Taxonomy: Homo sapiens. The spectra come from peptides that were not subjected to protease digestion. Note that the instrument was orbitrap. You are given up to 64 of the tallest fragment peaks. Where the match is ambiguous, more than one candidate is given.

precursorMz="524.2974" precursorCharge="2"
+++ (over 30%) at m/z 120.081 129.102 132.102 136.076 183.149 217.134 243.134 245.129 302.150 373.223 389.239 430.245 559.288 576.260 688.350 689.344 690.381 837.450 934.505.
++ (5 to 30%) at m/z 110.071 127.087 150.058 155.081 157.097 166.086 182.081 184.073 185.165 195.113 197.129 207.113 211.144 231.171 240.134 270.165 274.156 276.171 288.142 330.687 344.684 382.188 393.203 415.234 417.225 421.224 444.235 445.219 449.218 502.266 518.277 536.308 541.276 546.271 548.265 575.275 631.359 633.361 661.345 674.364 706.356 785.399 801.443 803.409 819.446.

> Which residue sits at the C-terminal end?
Leucine or isoleucine (L/I).

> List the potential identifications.
LPFGPFKEL
Reliability: high

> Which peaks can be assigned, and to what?
132.10,y1
389.24,y3
536.31,y4
633.36,y5
690.38,y6
837.45,y7
934.51,y8
211.14,b2
415.23,b4
243.13,y2-H2O
819.45,y7-H2O
183.15,a2
302.15,int(PFG)
373.22,int(PFK)
430.25,int(GPFK)
449.22,int(FGPF)
502.27,int(PFKE)
546.27,int(PFGPF)
674.36,int(PFGPFK)
120.08,F immonium

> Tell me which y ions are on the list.
y1, y3, y4, y5, y6, y7 and y8.

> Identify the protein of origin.
Cytochrome P450 2U1 (CYP2U1, Q7Z449), residues 279 to 287.

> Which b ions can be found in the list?
b2 and b4.

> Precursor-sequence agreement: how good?
A theoretical m/z of 524.2973 puts the error at +0.2 ppm.